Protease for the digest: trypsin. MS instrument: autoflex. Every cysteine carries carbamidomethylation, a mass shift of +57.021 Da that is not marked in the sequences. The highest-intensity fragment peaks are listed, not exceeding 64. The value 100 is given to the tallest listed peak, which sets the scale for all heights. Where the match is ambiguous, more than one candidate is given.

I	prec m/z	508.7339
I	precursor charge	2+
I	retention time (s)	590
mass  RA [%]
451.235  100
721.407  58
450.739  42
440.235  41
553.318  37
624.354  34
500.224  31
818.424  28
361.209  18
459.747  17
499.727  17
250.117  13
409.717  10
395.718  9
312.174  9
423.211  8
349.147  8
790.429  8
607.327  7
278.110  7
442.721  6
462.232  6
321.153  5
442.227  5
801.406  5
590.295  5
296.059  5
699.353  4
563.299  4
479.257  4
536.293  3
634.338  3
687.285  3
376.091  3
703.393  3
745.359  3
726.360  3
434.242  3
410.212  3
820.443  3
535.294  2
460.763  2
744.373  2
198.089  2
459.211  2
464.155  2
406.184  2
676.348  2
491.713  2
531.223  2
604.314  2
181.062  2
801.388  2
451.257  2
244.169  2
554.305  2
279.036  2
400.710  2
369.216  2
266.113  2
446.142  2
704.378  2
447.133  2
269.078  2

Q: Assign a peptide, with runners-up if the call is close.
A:
1. QS(ph)PALQHR: very high, 99%

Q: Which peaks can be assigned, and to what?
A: b_2-98 = 198.09; b_2-17 = 279.04; b_2 = 296.06; y_2 = 312.17; y_6^2 = 361.21; b_3-17 = 376.09; y_7-98^2 = 395.72; y_3-17 = 423.21; y_3 = 440.24; b_4-18 = 446.14; b_4-17 = 447.13; precursor-98^2 = 459.75; b_4 = 464.16; b_5-98 = 479.26; precursor-18^2 = 499.73; precursor-17^2 = 500.22; y_4-17 = 536.29; y_4 = 553.32; b_6-98 = 607.33; y_5 = 624.35; b_6-18 = 687.29; y_6-17 = 704.38; y_6 = 721.41; b_7-98 = 744.37; y_7-98 = 790.43

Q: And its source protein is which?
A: Membrane-associated guanylate kinase, WW and PDZ domain-containing protein 3 (MAGI3, Q5TCQ9), residues 952 to 959.

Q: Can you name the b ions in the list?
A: b2 and b4.

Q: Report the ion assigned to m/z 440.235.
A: The peak at m/z 440.235 is y_3: the last 3 residues (QHR), charge 1+.